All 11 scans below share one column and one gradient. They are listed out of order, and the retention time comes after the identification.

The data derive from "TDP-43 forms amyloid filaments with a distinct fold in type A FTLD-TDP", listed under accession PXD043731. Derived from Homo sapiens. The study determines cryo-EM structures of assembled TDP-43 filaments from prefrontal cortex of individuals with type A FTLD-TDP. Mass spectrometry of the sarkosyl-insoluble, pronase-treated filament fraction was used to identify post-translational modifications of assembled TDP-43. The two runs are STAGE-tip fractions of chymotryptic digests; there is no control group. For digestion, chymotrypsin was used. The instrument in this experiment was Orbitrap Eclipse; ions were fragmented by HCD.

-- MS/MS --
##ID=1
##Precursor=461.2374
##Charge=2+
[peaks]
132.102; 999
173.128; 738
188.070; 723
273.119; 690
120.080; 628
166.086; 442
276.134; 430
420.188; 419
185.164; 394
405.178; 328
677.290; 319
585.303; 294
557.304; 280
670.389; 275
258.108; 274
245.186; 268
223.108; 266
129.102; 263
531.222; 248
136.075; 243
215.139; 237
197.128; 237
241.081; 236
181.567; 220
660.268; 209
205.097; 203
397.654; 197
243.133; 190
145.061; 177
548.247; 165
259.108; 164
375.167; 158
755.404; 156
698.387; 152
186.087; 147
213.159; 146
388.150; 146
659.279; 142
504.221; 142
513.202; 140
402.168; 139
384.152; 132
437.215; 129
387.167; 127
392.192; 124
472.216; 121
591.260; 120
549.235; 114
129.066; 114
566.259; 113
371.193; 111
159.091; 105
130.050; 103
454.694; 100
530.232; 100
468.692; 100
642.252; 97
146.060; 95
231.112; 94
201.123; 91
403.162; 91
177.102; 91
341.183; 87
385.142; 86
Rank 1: QFGSQEII
Posterior probability: 0.90
Explained peaks:
y1	132.102
y2	245.186
b2	276.134
b4	420.188
b5	548.247
b6	677.290
b2-NH3	259.108
b4-NH3	403.162
b5-H2O	530.232
b5-NH3	531.222
b6-H2O	659.279
b6-NH3	660.268
a4	392.192
int(GSQ)	273.119
int(QEI)	371.193
immonium F	120.080
tR = 72.0 min

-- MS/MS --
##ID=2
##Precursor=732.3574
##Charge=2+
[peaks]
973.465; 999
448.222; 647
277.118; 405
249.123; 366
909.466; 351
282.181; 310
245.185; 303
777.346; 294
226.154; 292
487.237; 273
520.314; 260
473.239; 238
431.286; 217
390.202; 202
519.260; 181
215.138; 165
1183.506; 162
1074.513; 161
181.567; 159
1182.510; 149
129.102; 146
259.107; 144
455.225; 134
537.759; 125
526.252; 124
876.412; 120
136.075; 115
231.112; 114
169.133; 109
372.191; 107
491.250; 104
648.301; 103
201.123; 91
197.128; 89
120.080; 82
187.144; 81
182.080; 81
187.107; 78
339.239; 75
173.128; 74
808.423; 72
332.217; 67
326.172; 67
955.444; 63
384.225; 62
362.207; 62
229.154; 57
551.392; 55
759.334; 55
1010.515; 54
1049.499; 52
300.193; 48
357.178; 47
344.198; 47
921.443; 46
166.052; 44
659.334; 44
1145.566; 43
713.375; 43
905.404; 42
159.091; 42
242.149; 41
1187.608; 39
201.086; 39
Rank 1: EFLTPVEEAPKGM[Oxidation]
Posterior probability: 0.98
Explained peaks:
y1	166.052
y4	448.222
y5	519.260
y6	648.301
y7	777.346
y8	876.412
y9	973.465
y9²⁺	487.237
y10	1074.513
y10²⁺	537.759
y11	1187.608
b2	277.118
b3	390.202
b4	491.250
y4-CH4SO	384.225
y7-H2O	759.334
y9-CH4SO	909.466
y10-CH4SO	1010.515
b2-H2O	259.107
b3-H2O	372.191
b4-H2O	473.239
a2	249.123
a3	362.207
int(PV-CO)	169.133
int(LT-CO)	187.144
int(PV)	197.128
int(EA)	201.086
int(LT)	215.138
int(PK)	226.154
int(PVE)	326.172
int(PVEEA)	526.252
immonium F	120.080
tR = 52.1 min

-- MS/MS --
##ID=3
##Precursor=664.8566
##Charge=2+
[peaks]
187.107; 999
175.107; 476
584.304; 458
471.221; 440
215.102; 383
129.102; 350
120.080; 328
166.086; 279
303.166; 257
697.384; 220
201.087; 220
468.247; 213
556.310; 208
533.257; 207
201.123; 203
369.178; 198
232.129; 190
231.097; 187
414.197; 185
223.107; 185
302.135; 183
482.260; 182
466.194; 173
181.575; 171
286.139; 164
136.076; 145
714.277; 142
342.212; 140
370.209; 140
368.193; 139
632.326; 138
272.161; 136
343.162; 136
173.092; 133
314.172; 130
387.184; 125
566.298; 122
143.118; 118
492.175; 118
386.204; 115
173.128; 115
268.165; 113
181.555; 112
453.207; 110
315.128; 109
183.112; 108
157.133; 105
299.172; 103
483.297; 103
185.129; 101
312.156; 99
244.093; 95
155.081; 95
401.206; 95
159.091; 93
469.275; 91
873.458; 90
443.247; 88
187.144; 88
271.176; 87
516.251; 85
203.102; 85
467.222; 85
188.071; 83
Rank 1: DVAGAGIIVTEAGGV
Posterior probability: 0.99
Explained peaks:
y2	175.107
y3	232.129
y4	303.166
y6	533.257
y7	632.326
b2	215.102
b3	286.139
b4	343.162
b5	414.197
b6	471.221
b7	584.304
b8	697.384
b6-H2O	453.207
b7-H2O	566.298
a2	187.107
a5	386.204
a7	556.310
int(VAGA)	299.172
int(TEA)	302.135
int(EAGG)	315.128
int(VTEA)	401.206
int(IVTE)	443.247
tR = 76.5 min

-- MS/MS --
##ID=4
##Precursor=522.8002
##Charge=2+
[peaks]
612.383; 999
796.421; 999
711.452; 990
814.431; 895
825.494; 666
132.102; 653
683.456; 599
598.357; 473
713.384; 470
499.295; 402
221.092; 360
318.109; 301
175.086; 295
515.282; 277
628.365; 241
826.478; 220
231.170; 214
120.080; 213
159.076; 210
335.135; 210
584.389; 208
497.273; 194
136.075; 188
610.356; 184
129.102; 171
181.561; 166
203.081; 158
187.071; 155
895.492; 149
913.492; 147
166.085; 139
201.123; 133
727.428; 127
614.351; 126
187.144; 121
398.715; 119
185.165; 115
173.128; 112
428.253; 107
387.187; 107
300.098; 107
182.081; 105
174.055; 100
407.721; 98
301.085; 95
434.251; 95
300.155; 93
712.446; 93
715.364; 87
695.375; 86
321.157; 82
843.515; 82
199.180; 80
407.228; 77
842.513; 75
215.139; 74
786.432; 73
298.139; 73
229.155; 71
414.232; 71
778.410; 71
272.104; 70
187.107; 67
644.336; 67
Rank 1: DALKAVDTVL
Posterior probability: 0.99
Explained peaks:
y1	132.102
y2	231.170
b2	187.071
b3	300.155
b4	428.253
b6	598.357
b7	713.384
b8	814.431
b8²⁺	407.721
b9	913.492
y7-H2O	727.428
b7-H2O	695.375
b8-H2O	796.421
b8-H2O²⁺	398.715
b9-H2O	895.492
a2	159.076
a8	786.432
int(AVDT)	387.187
int(KAVD)	414.232
tR = 69.9 min

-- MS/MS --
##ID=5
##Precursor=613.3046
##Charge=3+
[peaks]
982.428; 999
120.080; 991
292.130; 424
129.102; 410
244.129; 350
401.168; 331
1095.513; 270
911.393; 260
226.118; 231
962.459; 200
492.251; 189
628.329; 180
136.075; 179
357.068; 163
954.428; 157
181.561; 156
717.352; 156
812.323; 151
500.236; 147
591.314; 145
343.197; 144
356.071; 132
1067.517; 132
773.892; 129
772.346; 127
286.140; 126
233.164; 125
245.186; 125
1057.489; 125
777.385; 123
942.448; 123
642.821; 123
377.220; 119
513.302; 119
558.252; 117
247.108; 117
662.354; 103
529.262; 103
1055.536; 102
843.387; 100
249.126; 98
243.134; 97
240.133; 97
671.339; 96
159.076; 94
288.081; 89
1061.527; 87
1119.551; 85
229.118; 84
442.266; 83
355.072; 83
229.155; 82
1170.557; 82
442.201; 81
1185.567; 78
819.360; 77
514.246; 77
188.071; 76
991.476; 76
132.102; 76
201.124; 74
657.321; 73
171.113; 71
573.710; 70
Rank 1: SGFLDAQKDVDAVDKVM
Posterior probability: 0.99
Explained peaks:
y2	249.126
y3	377.220
y4	492.251
y5	591.314
y6	662.354
y7	777.385
y9	991.476
y13²⁺	717.352
y14²⁺	773.892
b3	292.130
b9	962.459
b10	1061.527
int(VDA)	286.140
int(KDV)	343.197
int(DVDA)	401.168
int(VDKV)	442.266
immonium F	120.080
tR = 78.0 min

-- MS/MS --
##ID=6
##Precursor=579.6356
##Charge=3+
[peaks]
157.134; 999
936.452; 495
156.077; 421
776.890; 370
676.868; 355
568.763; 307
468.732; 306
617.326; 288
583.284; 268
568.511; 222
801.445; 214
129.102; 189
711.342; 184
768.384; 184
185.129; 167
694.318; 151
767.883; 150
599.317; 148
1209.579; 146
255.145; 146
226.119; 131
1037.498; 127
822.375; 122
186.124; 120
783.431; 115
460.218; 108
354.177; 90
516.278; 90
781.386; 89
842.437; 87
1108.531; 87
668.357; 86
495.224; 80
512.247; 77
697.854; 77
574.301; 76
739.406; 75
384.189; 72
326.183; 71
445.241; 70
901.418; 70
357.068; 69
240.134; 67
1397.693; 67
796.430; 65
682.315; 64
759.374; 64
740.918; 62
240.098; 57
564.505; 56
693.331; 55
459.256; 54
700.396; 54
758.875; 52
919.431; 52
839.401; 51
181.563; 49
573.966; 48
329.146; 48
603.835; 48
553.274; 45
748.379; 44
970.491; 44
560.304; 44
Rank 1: AIGTGKTATPQQAQEVH
Posterior probability: 0.99
Explained peaks:
y1	156.077
y2	255.145
y3	384.189
y4	512.247
y5	583.284
y6	711.342
y7	839.401
y8	936.452
y8²⁺	468.732
y9	1037.498
y10	1108.531
y11	1209.579
y13²⁺	697.854
y14²⁺	748.379
y15²⁺	776.890
b2	185.129
b8	700.396
b9	801.445
y4-NH3	495.224
y6-H2O	693.331
y6-NH3	694.318
y7-NH3	822.375
y8-NH3	919.431
y8-NH3²⁺	460.218
y15-H2O²⁺	767.883
y15-NH3²⁺	768.384
b9-H2O	783.431
b14-H2O²⁺	668.357
a2	157.134
p-NH3³⁺	573.966
int(GK)	186.124
int(PQ)	226.119
int(AQE)	329.146
int(PQQ)	354.177
int(PQQAQ)	553.274
int(PQQAQE)	682.315
p-NH3³⁺ M+1	574.301
tR = 17.1 min

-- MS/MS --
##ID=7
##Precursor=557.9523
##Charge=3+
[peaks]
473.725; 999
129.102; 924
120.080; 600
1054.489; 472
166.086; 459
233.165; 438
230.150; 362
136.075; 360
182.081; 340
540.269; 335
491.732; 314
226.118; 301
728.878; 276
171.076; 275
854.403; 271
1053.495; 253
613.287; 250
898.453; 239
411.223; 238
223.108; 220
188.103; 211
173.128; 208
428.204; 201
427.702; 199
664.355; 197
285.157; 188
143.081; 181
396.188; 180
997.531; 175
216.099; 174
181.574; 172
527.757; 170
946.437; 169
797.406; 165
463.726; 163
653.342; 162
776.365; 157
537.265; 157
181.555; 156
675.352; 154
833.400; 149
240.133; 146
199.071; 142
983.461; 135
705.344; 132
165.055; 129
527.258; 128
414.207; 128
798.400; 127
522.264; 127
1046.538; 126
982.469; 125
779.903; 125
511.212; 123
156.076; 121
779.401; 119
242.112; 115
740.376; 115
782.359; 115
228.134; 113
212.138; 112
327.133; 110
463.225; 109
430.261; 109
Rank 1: NTETTKVTGSLETKY
Posterior probability: 0.99
Explained peaks:
y1	182.081
y3	411.223
y4	540.269
y5	653.342
y6	740.376
y7	797.406
y8	898.453
y9	997.531
y12²⁺	664.355
y13²⁺	728.878
y14²⁺	779.401
b2	216.099
y4-H2O	522.264
b2-NH3	199.071
b3-H2O	327.133
a2	188.103
int(TTKV)	430.261
immonium Y	136.075
y14²⁺ M+1	779.903
tR = 32.5 min

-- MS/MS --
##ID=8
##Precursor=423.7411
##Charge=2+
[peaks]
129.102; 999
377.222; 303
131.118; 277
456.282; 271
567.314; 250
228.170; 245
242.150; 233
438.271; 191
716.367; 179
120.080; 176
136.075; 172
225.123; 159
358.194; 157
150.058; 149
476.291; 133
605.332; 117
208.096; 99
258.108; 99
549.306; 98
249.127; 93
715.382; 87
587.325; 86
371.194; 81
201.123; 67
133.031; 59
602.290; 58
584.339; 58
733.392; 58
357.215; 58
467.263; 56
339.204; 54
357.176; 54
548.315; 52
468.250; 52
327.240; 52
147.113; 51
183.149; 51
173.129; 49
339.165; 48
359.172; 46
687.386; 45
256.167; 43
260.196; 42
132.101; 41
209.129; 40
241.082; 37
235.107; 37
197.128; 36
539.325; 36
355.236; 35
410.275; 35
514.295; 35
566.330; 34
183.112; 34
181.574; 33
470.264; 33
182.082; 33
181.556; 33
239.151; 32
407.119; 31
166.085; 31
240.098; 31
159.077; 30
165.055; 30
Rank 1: LQEVKVM
Posterior probability: 0.99
Explained peaks:
y1	150.058
y2	249.127
y3	377.222
y4	476.291
y5	605.332
y6	733.392
b2	242.150
b3	371.194
b4	470.264
y5-H2O	587.325
y6-H2O	715.382
y6-NH3	716.367
y6-H2O²⁺	358.194
b2-NH3	225.123
int(VKV)	327.240
int(QEV-H2O)	339.165
int(EVK-H2O)	339.204
int(QEV)	357.176
int(EVK)	357.215
int(EVKV)	456.282
tR = 35.5 min

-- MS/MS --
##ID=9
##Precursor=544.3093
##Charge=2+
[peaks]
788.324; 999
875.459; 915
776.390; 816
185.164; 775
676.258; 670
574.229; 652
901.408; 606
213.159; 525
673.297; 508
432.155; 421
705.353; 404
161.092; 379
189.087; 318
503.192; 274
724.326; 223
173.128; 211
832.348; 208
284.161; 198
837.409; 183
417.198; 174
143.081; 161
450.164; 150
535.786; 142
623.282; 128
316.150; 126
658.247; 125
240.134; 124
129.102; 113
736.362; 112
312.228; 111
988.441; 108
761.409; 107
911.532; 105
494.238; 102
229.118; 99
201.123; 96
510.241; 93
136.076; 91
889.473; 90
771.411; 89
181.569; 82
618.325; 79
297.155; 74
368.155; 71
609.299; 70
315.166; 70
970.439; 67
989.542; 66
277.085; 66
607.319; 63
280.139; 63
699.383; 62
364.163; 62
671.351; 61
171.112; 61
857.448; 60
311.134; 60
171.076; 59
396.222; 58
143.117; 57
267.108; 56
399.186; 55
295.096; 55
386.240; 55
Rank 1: VLVASDRVAAS
Posterior probability: 0.99
Explained peaks:
y6	618.325
y7	705.353
y8	776.390
y9	875.459
b2	213.159
b3	312.228
b9	911.532
y9-H2O	857.448
a2	185.164
tR = 26.4 min

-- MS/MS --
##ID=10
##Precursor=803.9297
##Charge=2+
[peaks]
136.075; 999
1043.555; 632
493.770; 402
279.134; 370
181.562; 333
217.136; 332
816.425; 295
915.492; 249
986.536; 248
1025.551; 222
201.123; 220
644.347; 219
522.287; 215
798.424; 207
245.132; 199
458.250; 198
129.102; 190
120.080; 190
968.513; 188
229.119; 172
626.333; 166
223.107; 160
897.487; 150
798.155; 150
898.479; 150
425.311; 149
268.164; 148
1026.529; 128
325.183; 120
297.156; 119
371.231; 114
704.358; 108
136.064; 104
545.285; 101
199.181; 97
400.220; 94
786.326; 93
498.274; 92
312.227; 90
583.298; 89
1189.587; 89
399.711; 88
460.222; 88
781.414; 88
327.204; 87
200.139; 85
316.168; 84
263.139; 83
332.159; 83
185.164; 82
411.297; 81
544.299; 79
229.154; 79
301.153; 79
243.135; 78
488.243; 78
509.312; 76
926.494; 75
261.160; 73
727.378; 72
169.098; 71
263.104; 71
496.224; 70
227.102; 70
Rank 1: MIAQTVTAVAGVVSYP
Posterior probability: 0.99
Explained peaks:
y2	279.134
b2	245.132
b3	316.168
b5	545.285
b6	644.347
b8	816.425
b9	915.492
b10	986.536
b11	1043.555
b6-H2O	626.333
b7-H2O	727.378
b8-H2O	798.424
b9-H2O	897.487
b9-NH3	898.479
b10-H2O	968.513
b11-H2O	1025.551
b11-NH3	1026.529
a2	217.136
int(TV)	201.123
int(AQT)	301.153
int(VAGV)	327.204
int(VTAV)	371.231
int(AQTV)	400.220
immonium Y	136.075
tR = 91.2 min

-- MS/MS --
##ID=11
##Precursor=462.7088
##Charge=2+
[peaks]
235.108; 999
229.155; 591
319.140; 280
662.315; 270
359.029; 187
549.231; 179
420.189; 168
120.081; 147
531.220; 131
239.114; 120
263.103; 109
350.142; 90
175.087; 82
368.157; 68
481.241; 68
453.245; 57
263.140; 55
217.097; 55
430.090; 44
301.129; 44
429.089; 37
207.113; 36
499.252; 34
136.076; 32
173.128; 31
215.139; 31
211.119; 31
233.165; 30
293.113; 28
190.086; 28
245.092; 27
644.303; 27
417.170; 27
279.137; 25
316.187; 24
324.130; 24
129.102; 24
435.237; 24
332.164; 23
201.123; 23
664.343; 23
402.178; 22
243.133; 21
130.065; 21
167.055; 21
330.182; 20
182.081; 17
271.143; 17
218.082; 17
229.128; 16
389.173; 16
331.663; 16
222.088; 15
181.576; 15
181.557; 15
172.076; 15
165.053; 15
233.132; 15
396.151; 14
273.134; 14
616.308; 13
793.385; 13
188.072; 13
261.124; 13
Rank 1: DFIETHY
Posterior probability: 0.99
Explained peaks:
y1	182.081
y2	319.140
y3	420.189
y4	549.231
y5	662.315
y5²⁺	331.663
b2	263.103
y2-H2O	301.129
y3-H2O	402.178
y4-H2O	531.220
y5-H2O	644.303
b2-H2O	245.092
a2	235.108
int(TH-CO)	211.119
int(IE-CO)	215.139
int(TH)	239.114
int(IE)	243.133
int(ETH)	368.157
int(IETH)	481.241
immonium F	120.081
immonium Y	136.076
tR = 45.7 min